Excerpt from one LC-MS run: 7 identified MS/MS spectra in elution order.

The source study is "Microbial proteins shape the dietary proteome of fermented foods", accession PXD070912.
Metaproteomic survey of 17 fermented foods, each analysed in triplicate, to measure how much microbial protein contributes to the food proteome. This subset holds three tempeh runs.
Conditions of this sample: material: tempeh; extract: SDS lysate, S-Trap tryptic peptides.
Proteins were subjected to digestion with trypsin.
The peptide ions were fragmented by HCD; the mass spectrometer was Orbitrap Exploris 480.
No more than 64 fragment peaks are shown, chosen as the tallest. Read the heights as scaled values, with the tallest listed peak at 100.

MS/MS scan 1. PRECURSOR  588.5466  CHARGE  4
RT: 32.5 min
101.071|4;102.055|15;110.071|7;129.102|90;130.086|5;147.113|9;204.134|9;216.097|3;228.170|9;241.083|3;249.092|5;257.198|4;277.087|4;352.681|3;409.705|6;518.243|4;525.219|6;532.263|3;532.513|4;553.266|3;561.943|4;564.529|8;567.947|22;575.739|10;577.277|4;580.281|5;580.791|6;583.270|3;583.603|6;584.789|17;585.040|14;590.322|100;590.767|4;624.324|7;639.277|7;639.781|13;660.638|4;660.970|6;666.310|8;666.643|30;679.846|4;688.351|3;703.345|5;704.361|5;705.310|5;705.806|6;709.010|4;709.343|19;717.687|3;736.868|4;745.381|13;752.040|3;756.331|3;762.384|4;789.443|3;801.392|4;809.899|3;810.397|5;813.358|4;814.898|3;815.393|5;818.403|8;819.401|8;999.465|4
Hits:
1) VKKPFKNTMGGESEGGGGKEEGK: 0.90
Assignments:
102.055: immonium E
129.102: y(1)-H2O
130.086: y(1)-NH3
147.113: y(1)
204.134: y(2)
228.170: b(2)
352.681: y(7)++
409.705: y(9)++
590.322: y(5)
639.277: y(14)++
704.361: y(7)
815.393: b(16)-H2O++
818.403: y(9)
819.401: y(9) iso1

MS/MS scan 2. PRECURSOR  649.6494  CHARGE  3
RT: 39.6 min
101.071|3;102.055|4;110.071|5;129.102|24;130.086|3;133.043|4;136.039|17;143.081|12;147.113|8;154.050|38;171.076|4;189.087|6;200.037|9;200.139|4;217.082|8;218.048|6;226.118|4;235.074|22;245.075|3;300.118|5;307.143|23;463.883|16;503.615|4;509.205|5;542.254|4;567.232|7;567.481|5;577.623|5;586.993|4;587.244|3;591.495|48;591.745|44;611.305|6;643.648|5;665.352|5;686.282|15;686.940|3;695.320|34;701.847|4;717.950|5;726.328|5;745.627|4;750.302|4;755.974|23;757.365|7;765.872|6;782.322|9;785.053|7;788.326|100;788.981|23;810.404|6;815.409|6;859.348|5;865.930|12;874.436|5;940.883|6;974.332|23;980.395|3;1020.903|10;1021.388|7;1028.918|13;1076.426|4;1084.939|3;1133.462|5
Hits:
1) DTTVQKAGEYKDYTAEK: 0.90
Assignments:
101.071: immonium Q
102.055: immonium E
129.102: y(1)-H2O
130.086: y(1)-NH3
147.113: y(1)
189.087: a(2)
217.082: b(2)
300.118: b(3)-H2O
577.623: y(15)+++
611.305: y(5)
643.648: precursor-H2O+++
701.847: y(12)++
726.328: y(6)
757.365: y(13)-NH3++
765.872: y(13)++
815.409: y(14)++
865.930: y(15)++

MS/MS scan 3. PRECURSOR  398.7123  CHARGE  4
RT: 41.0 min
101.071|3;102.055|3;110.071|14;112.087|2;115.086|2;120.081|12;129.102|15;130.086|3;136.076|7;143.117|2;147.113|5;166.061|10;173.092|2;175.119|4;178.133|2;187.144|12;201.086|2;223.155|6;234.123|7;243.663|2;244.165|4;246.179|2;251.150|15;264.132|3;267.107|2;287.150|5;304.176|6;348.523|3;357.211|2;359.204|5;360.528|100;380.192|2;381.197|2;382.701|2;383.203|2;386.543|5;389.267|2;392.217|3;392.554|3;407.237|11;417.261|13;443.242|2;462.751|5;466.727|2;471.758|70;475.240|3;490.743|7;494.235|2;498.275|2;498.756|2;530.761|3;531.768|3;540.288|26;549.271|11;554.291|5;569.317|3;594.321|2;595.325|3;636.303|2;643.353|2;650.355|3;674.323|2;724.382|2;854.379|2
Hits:
1) FRLPENAKM[Oxidation]DQVK: 0.90
Assignments:
101.071: immonium Q
102.055: immonium E
112.087: immonium R-NH3
120.081: immonium F
129.102: y(1)-H2O
130.086: y(1)-NH3
147.113: y(1)
246.179: y(2)
287.150: b(2)-NH3
304.176: b(2)
357.211: y(3)-NH3
382.701: y(6)++
389.267: a(3)
417.261: b(3)
443.242: y(8)-CH4SO++
466.727: y(8)-NH3++
475.240: y(8)++
530.761: y(9)-H2O++
636.303: y(5)
643.353: b(5)

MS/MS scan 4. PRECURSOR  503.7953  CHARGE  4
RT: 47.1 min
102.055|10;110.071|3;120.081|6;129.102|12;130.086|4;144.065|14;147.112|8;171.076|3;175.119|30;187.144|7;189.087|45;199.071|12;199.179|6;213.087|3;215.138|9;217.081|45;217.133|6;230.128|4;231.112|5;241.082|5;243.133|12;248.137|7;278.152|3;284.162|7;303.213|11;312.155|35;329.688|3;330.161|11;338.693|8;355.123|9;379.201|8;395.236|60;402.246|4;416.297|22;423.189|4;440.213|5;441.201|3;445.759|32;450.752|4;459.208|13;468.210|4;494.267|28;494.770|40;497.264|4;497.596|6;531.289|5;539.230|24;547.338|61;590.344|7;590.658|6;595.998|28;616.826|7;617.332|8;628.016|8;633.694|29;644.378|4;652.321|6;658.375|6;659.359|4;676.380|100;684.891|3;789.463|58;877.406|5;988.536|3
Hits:
1) LLQRFNKRSPQLENLR: 0.90
Assignments:
102.055: immonium E
120.081: immonium F
175.119: y(1)
199.179: a(2)
402.246: y(3)
531.289: y(4)
595.998: y(14)+++
633.694: y(15)+++
644.378: y(5)
676.380: b(11)-NH3++
684.891: b(11)++
Apparently also in the isolation window: DTLEMIKR [z=2] - b(2) 217.081, y(2) 303.213, y(3) 416.297, b(4) 459.208, y(4) 547.338, y(6) 789.463

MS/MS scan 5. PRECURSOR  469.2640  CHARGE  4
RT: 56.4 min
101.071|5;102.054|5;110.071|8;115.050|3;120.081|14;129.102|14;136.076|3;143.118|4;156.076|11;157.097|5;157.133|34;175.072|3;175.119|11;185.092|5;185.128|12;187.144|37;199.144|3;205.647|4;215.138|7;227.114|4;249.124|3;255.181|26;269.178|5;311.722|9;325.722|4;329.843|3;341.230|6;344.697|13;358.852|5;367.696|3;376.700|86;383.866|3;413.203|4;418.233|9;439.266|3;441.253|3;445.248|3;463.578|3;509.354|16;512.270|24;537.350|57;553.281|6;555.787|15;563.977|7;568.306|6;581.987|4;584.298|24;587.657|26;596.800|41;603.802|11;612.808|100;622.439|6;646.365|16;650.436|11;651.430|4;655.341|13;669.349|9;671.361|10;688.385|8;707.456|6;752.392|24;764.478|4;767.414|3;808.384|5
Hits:
1) LARPVLGGSSTFPYPRR: 0.99
Assignments:
115.050: GG internal
120.081: immonium F
136.076: immonium Y
157.133: a(2)
175.072: SS internal
175.119: y(1)
185.128: b(2)
249.124: TF internal
269.178: b(5)++
325.722: b(6)++
341.230: b(3)
344.697: y(5)++
418.233: y(6)++
509.354: a(5)
512.270: y(8)++
537.350: b(5)
555.787: y(9)++
563.977: y(15)+++
584.298: y(10)++
587.657: y(16)+++
603.802: y(11)-H2O++
612.808: y(11)++
622.439: a(6)
650.436: b(6)
669.349: y(12)++
671.361: y(5)-NH3
688.385: y(5)
707.456: b(7)
764.478: b(8)
767.414: y(14)++

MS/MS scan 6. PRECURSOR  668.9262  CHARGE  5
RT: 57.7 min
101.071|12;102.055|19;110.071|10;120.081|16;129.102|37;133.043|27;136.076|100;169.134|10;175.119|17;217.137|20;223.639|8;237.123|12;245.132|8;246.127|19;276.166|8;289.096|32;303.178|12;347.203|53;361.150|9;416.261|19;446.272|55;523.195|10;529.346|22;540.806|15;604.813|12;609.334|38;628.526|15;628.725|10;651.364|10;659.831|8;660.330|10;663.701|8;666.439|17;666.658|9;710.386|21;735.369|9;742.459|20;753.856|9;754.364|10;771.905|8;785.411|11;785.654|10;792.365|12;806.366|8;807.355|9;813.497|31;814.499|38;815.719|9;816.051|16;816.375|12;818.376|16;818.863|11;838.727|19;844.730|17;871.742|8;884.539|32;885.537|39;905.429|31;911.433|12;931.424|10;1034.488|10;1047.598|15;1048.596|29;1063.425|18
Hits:
1) KVDEYGNVEKQTDEYGNPVHAASVTYVATR: 0.90
Assignments:
101.071: immonium Q
102.055: immonium E
110.071: immonium H
136.076: immonium Y
175.119: y(1)
223.639: y(4)++
276.166: y(2)
347.203: y(3)
446.272: y(4)
609.334: y(5)
710.386: y(6)
753.856: b(13)++
754.364: b(13)++ iso1
771.905: y(15)++
806.366: b(7)
815.719: b(22)+++
816.051: b(22)+++ iso1
818.376: b(14)++
844.730: b(23)+++
905.429: b(8)
911.433: b(25)+++
Apparently also in the isolation window: AGC[Carbamidomethyl]YAANVIIQR [z=2] - b(3) 289.096, y(2) 303.178, y(3) 416.261, b(5) 523.195, y(4) 529.346, y(6) 742.459, y(7) 813.497, y(9) 1047.598

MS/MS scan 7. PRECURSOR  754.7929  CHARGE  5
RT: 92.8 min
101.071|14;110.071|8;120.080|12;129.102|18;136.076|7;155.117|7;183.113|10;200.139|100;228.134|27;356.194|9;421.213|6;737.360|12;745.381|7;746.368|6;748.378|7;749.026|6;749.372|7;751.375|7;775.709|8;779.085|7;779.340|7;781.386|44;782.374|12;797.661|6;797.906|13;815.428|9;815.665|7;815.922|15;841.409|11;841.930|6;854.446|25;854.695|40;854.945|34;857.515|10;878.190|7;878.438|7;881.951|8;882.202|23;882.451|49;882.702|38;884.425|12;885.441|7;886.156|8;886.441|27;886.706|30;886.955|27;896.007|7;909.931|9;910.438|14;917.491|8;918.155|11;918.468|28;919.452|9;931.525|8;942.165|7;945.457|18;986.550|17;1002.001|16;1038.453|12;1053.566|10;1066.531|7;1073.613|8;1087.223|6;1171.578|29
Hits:
1) NIQGVAGLGHAPISLPNQLASHFGLQHQFTTC[Carbamidomethyl]LSR: 0.90
Assignments:
101.071: immonium Q
110.071: immonium H
120.080: immonium F
200.139: a(2)
228.134: b(2)
356.194: b(3)
737.360: y(6)
749.026: y(19)+++
751.375: precursor-NH3^5
781.386: y(20)+++
797.906: y(13)++
884.425: y(7)
909.931: y(15)++
910.438: y(15)++ iso1
918.155: y(24)+++
945.457: y(16)++
1002.001: y(17)++
1171.578: y(20)++